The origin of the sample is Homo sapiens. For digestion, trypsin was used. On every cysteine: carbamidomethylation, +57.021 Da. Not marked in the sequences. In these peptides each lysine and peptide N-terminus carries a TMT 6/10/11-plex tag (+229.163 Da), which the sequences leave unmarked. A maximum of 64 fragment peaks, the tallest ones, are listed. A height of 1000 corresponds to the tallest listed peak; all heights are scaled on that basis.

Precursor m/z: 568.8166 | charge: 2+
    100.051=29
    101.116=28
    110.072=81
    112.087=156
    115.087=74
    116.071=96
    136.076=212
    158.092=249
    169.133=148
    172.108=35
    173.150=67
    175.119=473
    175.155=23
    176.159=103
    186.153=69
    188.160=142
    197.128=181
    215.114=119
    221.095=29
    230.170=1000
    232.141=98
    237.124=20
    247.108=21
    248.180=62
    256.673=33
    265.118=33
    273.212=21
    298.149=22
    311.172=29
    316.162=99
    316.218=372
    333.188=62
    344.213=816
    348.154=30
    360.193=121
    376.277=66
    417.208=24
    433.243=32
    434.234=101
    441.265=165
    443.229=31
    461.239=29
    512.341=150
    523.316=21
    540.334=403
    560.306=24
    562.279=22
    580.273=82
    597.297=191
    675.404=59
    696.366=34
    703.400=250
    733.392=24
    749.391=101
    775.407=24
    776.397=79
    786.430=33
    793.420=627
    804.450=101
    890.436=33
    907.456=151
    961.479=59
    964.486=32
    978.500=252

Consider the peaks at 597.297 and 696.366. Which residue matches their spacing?
The residue matching the gap of 99.069 is valine (V), residue mass 99.068.

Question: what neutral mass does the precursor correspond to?
By the relation M = (m/z − 1.00728) × 2, M is 1135.619 Da.

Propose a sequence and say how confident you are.
1) NPVYTTGR 99%

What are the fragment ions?
imm. R-NH3 112.087, imm. Y 136.076, y1-NH3 158.092, int(PV-CO) 169.133, y1 175.119, int(PV) 197.128, y2-NH3 215.114, cleaved tag 230.170, y2 232.141, int(YT-CO) 237.124, int(YT-H2O) 247.108, int(YT) 265.118, y3-NH3 316.162, a1 316.218, y3 333.188, b1 344.213, int(PVY) 360.193, y4-NH3 417.208, y4 434.234, b2 441.265, int(PVYT) 461.239, a3 512.341, b3 540.334, p-NH3^2 560.306, y5-NH3 580.273, y5 597.297, a4 675.404, y6 696.366, b4 703.400, y7-H2O 775.407, y7-NH3 776.397, b5-H2O 786.430, y7 793.420, b5 804.450

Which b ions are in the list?
b1, b2, b3, b4 and b5.